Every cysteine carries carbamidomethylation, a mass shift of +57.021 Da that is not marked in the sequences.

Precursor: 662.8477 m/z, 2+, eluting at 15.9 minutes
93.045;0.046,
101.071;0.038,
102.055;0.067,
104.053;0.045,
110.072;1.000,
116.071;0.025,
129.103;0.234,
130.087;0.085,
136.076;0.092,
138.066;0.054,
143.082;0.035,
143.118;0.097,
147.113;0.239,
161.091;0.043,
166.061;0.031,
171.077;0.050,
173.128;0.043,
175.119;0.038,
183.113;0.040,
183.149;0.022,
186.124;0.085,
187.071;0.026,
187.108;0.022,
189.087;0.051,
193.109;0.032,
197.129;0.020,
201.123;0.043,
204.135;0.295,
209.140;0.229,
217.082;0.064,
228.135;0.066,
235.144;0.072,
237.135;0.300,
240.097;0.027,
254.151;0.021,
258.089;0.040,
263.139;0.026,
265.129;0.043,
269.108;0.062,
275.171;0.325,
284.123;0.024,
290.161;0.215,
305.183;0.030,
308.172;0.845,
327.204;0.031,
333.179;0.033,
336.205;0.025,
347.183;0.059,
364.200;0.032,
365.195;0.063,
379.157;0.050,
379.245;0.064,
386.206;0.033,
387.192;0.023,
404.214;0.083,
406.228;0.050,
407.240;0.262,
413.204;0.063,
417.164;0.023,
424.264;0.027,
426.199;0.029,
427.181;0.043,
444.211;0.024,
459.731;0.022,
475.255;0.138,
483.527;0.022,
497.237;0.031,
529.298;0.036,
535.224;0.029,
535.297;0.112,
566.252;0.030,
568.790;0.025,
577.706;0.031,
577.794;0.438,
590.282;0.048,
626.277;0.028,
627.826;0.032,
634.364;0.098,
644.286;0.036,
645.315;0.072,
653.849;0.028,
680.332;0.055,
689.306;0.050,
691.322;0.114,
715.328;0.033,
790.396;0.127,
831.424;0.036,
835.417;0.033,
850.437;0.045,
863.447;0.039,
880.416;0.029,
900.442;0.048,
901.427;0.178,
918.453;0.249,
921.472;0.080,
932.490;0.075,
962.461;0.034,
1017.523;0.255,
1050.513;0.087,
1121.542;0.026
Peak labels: 101.07 (immonium Q), 102.06 (immonium E), 110.07 (immonium H), 129.10 (y1-18), 130.09 (y1-17), 143.12 (a2), 147.11 (y1), 173.13 (int(VT-28)), 183.11 (int(VT-18)), 186.12 (y2-18), 187.07 (int(DA)), 187.11 (y2-17), 189.09 (int(TD-28)), 201.12 (int(VT)), 204.14 (y2), 209.14 (int(VH-28)), 217.08 (int(TD)), 228.14 (int(VQ)), 237.14 (int(VH)), 275.17 (y3), 290.16 (b3-18), 308.17 (b3), 327.20 (int(VQV)), 336.21 (int(VHV)), 365.20 (int(HVQ)), 379.25 (a4), 386.21 (y4-18), 387.19 (y4-17), 404.21 (y4), 407.24 (b4), 417.16 (int(TDAE)), 444.21 (int(QVTD)), 459.73 (y9(2+)), 475.26 (y5), 535.30 (b5), 568.79 (y11-18(2+)), 577.79 (y11(2+)), 590.28 (y6), 634.36 (b6), 653.85 (precursor-18(2+)), 691.32 (y7), 790.40 (y8), 850.44 (b8), 900.44 (y9-18), 901.43 (y9-17), 918.45 (y9), 921.47 (b9), 1017.52 (y10), 1050.51 (b10), 1121.54 (b11)
Proposed peptide: AVHVQVTDAEAGK
Confidence in the match: 99%
Modifications: none
Mass error: +1.9 ppm
Backbone bonds with an ion: 11 of 12
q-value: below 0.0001
Neutral mass: 1323.681 Da

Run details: Proteins were cut into peptides with trypsin. How were the ions fragmented? By HCD.